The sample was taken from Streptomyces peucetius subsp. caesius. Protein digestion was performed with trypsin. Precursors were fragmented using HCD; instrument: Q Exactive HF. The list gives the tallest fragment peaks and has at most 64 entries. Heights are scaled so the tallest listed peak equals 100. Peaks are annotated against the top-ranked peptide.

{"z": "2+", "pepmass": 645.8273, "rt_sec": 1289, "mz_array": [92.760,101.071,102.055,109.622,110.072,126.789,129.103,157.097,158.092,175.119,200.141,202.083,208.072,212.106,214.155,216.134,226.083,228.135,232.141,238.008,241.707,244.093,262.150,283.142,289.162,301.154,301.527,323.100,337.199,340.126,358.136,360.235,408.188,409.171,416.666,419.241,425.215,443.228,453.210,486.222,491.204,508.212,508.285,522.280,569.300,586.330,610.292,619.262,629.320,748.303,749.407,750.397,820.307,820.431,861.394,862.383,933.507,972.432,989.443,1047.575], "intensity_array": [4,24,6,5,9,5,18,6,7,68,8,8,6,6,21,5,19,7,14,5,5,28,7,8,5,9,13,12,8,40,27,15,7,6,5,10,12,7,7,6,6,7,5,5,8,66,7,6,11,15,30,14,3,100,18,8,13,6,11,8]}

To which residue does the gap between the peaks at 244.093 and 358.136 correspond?
Observed difference: 114.043. Matching residue: asparagine (N). Residue mass: 114.043.

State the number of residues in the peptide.
The peptide has 11 residues.

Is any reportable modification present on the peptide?
No.

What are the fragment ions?
a(1): 102.055
y(1)-NH3: 158.092
y(1): 175.119
internal-NI-CO: 200.141
b(2)-H2O: 226.083
internal-NI: 228.135
b(2): 244.093
b(3)-H2O: 340.126
b(3): 358.136
y(3): 360.235
b(4)-H2O: 453.210
y(5)-NH3: 569.300
y(5): 586.330
y(7): 820.431
y(8): 933.507

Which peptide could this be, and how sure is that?
ENNIAYPEGKR, 0.99